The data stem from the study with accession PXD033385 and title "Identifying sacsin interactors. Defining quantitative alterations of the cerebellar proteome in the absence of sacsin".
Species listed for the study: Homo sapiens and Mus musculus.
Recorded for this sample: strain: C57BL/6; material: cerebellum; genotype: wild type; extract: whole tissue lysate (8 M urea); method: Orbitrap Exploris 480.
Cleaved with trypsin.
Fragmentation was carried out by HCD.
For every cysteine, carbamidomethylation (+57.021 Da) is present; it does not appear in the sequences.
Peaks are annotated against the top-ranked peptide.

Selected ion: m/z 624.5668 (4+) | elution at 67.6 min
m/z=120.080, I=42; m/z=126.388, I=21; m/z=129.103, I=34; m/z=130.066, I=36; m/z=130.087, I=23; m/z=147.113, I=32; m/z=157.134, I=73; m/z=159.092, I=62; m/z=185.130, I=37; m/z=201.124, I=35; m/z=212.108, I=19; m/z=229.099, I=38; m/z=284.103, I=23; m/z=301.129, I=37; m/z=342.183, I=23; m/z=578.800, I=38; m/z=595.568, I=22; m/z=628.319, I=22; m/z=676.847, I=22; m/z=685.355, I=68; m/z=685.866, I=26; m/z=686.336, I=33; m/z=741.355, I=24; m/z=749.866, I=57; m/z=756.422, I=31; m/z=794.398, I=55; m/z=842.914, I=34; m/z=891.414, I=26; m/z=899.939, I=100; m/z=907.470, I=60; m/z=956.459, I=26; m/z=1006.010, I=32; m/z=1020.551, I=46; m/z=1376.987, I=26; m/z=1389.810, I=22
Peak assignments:
| m/z | ion |
|---|---|
| 129.103 | y(1)-18 |
| 130.087 | y(1)-17 |
| 147.113 | y(1) |
| 157.134 | a(2) |
| 159.092 | immonium W |
| 185.130 | b(2) |
| 201.124 | int VT |
| 301.129 | int WN |
| 578.800 | y(9)^2 |
| 628.319 | y(10)^2 |
| 676.847 | y(11)-17^2 |
| 685.355 | y(11)^2 |
| 741.355 | y(12)-17^2 |
| 749.866 | y(12)^2 |
| 842.914 | y(13)^2 |
| 891.414 | y(14)-17^2 |
| 899.939 | y(14)^2 |
| 956.459 | y(15)^2 |
| 1006.010 | y(16)^2 |
Ranked matches:
1. AIWNVINWENVTERYTACKK - secure, 99%
PTMs: only the fixed ones
Molecular formula: C112H171N31O32S
Explained intensity: 60%
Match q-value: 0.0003
Protein: Superoxide dismutase [Mn], mitochondrial (Sod2, P09671)
Position in protein: 203-222
Organism: Mus musculus
Precursor neutral mass: 2494.238 Da
Order taken from the database: A1-I2, W3-N4, T12-K19